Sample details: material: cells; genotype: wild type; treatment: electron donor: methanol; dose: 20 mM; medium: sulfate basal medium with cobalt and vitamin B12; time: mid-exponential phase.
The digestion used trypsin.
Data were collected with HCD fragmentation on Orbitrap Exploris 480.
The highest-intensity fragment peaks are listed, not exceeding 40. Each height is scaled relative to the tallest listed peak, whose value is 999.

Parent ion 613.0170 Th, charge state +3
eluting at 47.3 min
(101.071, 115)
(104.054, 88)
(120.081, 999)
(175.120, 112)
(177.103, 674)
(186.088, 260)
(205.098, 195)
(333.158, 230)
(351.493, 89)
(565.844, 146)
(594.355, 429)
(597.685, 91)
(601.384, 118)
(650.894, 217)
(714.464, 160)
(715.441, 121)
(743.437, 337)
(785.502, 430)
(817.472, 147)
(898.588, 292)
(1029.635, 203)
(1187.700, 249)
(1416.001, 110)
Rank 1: GFFGQIGTMLALNALKR [99%]
PTMs: none | Elemental formula: C84H137N23O21S | Theoretical neutral mass: 1836.0080 Da | Precursor mass error: +11.5 ppm | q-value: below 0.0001 | Precursor neutral mass: 1836.029 Da
Fragment assignments:
101.071  imm. Q
104.054  imm. M
120.081  imm. F
175.120  y1
177.103  a2
186.088  internal GQ
205.098  b2
333.158  internal FGQ
565.844  y10++
594.355  y11++
601.384  y5
650.894  y12++
714.464  y6
743.437  y14++
785.502  y7
898.588  y8
1029.635  y9
1187.700  y11